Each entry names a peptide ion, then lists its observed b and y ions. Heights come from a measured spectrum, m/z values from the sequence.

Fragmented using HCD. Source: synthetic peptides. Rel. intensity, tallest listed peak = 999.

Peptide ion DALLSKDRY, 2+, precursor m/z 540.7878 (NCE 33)
-----
182.081, 50 (y1)
187.071, 320 (b2)
300.155, 370 (b3)
334.672, 30 (y5^2)
338.182, 120 (y2)
391.214, 170 (y6^2)
413.239, 30 (b4)
447.756, 210 (y7^2)
450.251, 40 (b8^2)
453.209, 80 (y3)
483.274, 90 (y8^2)
581.304, 160 (y4)
668.336, 999 (y5)
743.393, 10 (b7)
781.420, 669 (y6)
894.504, 140 (y7)
-----

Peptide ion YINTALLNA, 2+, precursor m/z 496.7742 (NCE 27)
-----
204.098, 829 (y2)
277.155, 160 (b2)
317.182, 210 (y3)
391.198, 110 (b3)
492.245, 70 (b4)
563.282, 699 (b5)
676.366, 999 (b6)
789.451, 110 (b7)
-----

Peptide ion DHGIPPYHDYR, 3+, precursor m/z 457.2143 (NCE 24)
-----
253.093, 423 (b2)
260.629, 58 (b5^2)
295.638, 211 (y4^2)
309.156, 58 (b6^2)
310.115, 96 (b3)
338.182, 365 (y2)
423.199, 211 (b4)
425.696, 58 (y6^2)
453.209, 154 (y3)
459.217, 38 (b8^2)
474.222, 999 (y7^2)
516.730, 96 (b9^2)
520.251, 154 (b5)
559.275, 115 (y9^2)
590.268, 230 (y4)
753.331, 77 (y5)
780.367, 58 (b7)
850.384, 96 (y6)
947.437, 58 (y7)
-----

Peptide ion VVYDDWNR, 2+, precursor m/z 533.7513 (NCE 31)
-----
175.119, 40 (y1)
199.144, 250 (b2)
289.162, 20 (y2)
434.683, 40 (y6^2)
475.241, 150 (y3)
590.268, 180 (y4)
705.295, 230 (y5)
868.358, 999 (y6)
967.427, 100 (y7)
-----

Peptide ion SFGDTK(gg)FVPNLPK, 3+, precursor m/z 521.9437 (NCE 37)
-----
147.113, 100 (y1)
235.108, 150 (b2)
244.166, 569 (y2)
284.676, 130 (y5^2)
292.129, 50 (b3)
357.250, 150 (y3)
407.156, 50 (b4)
471.293, 70 (y4)
508.204, 40 (b5)
528.814, 10 (y8^2)
568.345, 999 (y5)
579.338, 20 (y9^2)
667.414, 130 (y6)
750.342, 60 (b6)
814.482, 150 (y7)
897.410, 80 (b7)
-----

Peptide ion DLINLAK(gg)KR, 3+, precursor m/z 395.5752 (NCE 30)
-----
175.119, 110 (y1)
229.118, 160 (b2)
273.180, 10 (y3^2)
303.214, 90 (y2)
308.698, 100 (y4^2)
365.240, 300 (y5^2)
422.262, 819 (y6^2)
478.804, 999 (y7^2)
535.346, 40 (y8^2)
545.352, 230 (y3)
616.389, 609 (y4)
729.473, 340 (y5)
843.516, 200 (y6)
-----

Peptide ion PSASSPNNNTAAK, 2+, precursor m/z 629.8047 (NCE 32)
-----
147.113, 222 (y1)
185.092, 999 (b2)
218.150, 611 (y2)
256.129, 721 (b3)
343.161, 694 (b4)
390.235, 222 (y4)
430.193, 444 (b5)
504.278, 721 (y5)
829.416, 943 (y8)
1003.480, 278 (y10)
1074.517, 333 (y11)
1161.549, 638 (y12)
-----

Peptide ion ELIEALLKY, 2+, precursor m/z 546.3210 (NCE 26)
-----
182.081, 400 (y1)
243.134, 639 (b2)
310.176, 500 (y2)
356.218, 90 (b3)
368.716, 20 (y6^2)
423.260, 310 (y3)
425.258, 300 (y7^2)
455.784, 30 (b8^2)
481.800, 20 (y8^2)
485.261, 40 (b4)
536.344, 310 (y4)
556.298, 90 (b5)
607.381, 619 (y5)
669.382, 190 (b6)
736.424, 999 (y6)
782.466, 140 (b7)
849.508, 709 (y7)
910.561, 20 (b8)
962.592, 20 (y8)
-----

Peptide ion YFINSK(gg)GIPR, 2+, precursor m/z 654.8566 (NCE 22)
-----
175.119, 40 (y1)
272.172, 999 (y2)
311.139, 729 (b2)
385.256, 50 (y3)
424.223, 180 (b3)
442.277, 280 (y4)
443.249, 60 (y7^2)
499.791, 699 (y8^2)
538.266, 90 (b4)
573.325, 220 (y9^2)
625.298, 60 (b5)
684.415, 140 (y5)
771.447, 300 (y6)
867.436, 130 (b6)
885.490, 819 (y7)
924.457, 60 (b7)
998.574, 649 (y8)
1037.542, 699 (b8)
1134.594, 30 (b9)
1145.643, 20 (y9)
-----

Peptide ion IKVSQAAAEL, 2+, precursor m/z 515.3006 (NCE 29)
-----
132.102, 999 (y1)
242.186, 238 (b2)
261.145, 250 (y2)
314.195, 36 (b6^2)
332.182, 143 (y3)
341.255, 83 (b3)
349.713, 202 (b7^2)
385.232, 119 (b8^2)
403.219, 59 (y4)
428.287, 24 (b4)
449.753, 131 (b9^2)
474.256, 48 (y5)
556.345, 95 (b5)
602.314, 24 (y6)
627.382, 262 (b6)
689.346, 12 (y7)
698.420, 583 (b7)
769.457, 939 (b8)
788.415, 36 (y8)
898.499, 797 (b9)
916.510, 83 (y9)
-----